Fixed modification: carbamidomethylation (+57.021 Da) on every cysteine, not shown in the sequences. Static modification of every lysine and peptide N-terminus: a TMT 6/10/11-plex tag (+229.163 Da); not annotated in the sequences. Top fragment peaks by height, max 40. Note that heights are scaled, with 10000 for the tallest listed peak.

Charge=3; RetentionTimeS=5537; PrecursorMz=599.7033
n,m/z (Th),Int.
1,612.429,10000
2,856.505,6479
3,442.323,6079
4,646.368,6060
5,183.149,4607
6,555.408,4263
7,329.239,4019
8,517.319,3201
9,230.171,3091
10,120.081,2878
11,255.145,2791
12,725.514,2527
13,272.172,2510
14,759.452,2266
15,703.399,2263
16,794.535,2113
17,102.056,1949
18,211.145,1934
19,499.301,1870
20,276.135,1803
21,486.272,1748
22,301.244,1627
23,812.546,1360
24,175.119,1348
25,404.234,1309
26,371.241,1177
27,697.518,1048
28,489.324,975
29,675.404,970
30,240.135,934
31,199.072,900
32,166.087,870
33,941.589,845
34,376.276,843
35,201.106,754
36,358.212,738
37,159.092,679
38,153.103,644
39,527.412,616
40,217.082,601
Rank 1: VLLGLSEPIFQVPR
Assignment confidence: 0.99
Modifications: only the fixed ones
Calculated monoisotopic mass: 1796.0763 Da
Matched intensity: 85%
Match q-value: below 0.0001
Source protein: Mitofusin-1 (Mfn1, Q811U4)
Position in protein: 544-557
Organism: Mus musculus
Observed mass: 1796.088 Da
Fragment ions: {"immonium E": 102.056, "immonium F": 120.081, "y1": 175.119, "int(PI-CO)": 183.149, "int(SE-H2O)": 199.072, "int(PI)": 211.145, "int(SE)": 217.082, "intact tag": 230.171, "y2-NH3": 255.145, "y2": 272.172, "int(FQ)": 276.135, "a1": 301.244, "b1": 329.239, "int(PIF)": 358.212, "y3": 371.241, "b2": 442.323, "int(PIFQ)": 486.272, "y4": 499.301, "a3": 527.412, "b3": 555.408, "b4": 612.429, "y5": 646.368, "a5": 697.518, "b5": 725.514, "y6": 759.452, "b6-H2O": 794.535, "b6": 812.546, "y7": 856.505, "b7": 941.589}

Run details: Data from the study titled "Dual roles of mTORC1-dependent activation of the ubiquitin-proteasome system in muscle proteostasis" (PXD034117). The sample material stems from Mus musculus. Proteins were cut into peptides with trypsin. For these measurements the instrument was Q Exactive HF.